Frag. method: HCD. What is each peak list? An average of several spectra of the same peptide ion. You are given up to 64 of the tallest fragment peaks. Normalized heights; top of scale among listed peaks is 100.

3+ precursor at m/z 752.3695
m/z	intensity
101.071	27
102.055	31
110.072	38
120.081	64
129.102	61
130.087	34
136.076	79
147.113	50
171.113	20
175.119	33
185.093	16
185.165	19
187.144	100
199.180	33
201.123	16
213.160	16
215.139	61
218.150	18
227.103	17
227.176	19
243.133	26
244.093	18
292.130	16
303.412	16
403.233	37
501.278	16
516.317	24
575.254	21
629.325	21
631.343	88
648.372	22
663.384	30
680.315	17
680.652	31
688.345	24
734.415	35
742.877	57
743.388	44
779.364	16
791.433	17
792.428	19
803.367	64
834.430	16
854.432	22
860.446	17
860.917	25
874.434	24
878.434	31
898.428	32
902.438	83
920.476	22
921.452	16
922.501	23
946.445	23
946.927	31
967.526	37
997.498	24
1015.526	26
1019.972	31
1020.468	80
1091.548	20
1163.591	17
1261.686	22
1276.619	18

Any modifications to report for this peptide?
Yes. Modification(s): carboxylation on E10.

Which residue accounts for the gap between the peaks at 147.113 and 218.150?
The step is 71.037; alanine (A) has residue mass 71.037 and matches it.

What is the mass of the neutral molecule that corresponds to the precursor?
Using (m/z − 1.00728) × 3, the mass is 2254.087 Da.

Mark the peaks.
immonium F at 120.081, y1-H2O at 129.102, y1 at 147.113, immonium H at 110.072, y4 at 403.233, y1-NH3 at 130.087, b8 at 878.434, immonium E at 102.055, y6 at 663.384, immonium Q at 101.071, y5 at 516.317, y8 at 920.476, b2 at 171.113, y10 at 1091.548, y2 at 218.150, y7 at 791.433, y2-NH3 at 201.123, b7 at 779.364

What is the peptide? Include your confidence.
#1 LGEHNIDVLE[+43.9898]GNEQFINAAK, probability 95%